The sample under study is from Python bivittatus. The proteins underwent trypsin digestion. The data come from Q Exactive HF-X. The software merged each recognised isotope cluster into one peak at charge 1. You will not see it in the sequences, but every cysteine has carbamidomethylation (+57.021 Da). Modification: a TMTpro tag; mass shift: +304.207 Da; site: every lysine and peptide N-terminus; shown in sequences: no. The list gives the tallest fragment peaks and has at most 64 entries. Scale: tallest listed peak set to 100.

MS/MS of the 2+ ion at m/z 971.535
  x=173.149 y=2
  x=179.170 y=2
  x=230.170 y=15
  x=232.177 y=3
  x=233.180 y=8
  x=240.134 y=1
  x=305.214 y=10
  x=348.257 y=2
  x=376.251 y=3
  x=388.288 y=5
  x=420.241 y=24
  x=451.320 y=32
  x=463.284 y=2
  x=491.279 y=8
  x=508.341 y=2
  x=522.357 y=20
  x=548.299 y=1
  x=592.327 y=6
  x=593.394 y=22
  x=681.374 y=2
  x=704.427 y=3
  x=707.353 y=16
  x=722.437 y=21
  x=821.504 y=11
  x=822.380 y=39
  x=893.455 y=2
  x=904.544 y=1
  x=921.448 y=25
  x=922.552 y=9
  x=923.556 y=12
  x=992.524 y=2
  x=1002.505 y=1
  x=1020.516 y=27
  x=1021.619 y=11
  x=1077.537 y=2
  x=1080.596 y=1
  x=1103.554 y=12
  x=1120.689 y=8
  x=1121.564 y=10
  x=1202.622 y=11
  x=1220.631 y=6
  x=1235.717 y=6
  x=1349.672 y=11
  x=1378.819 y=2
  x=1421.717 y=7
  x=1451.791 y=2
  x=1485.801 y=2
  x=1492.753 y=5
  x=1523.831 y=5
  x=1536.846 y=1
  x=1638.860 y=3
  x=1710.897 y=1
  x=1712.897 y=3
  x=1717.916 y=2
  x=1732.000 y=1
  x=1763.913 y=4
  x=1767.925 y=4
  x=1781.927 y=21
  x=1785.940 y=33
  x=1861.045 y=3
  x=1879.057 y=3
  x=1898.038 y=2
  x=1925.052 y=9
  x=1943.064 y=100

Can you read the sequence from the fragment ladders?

A neutral mass of 1941.055 Da follows from the precursor at m/z 971.535 with charge 2+.

With water plus a proton (19.018) as the starting point, the y ladder from the C-terminus reads:
y1 451.320: +432.302 = K(+304.21)
y2 522.357: +71.037 = A
y3 593.394: +71.037 = A
y4 722.437: +129.043 = E
y5 821.504: +99.067 = V
y6 922.552: +101.048 = T
y7 1021.619: +99.067 = V
y8 1120.689: +99.070 = V
y9 1235.717: +115.028 = D
y11 1451.791: +216.074 = a gap (could be D + T, or E + S, in either order)
From the last y ion up to MH+: 490.27 = a gap (could be W, or A + D, or E + G, after taking off the terminal +304.21, in either order)

Series: b; read from: N-terminus; start: a proton (1.007):
b1 420.241: +419.234 = D with the terminal +304.21
b2 491.279: +71.038 = A
b3 592.327: +101.048 = T
b4 707.353: +115.026 = D
b5 822.380: +115.027 = D
b6 921.448: +99.068 = V
b7 1020.516: +99.068 = V
b8 1121.564: +101.048 = T
b9 1220.631: +99.067 = V
b10 1349.672: +129.041 = E
Remaining mass between the last b ion and MH+ - H2O: 574.38 = an unassigned stretch

The matching peptide is DATDDVVTVEAAK; 1941.055 Da is its calculated mass.

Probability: 0.99
Annotation:
b5	822.380
y1	451.320
b7	1020.516
b6	921.448
b1	420.241
y3	593.394
y4	722.437
y2	522.357
b4	707.353
b8-H2O	1103.554
b9-H2O	1202.622
b10	1349.672
y7	1021.619
y5	821.504
tag ion	305.214
b8	1121.564
y6	922.552
y8	1120.689
b2	491.279
b9	1220.631
y9	1235.717
b3	592.327
y4-H2O	704.427
y11	1451.791
a6	893.455
a7	992.524
a2	463.284
y6-H2O	904.544
b7-H2O	1002.505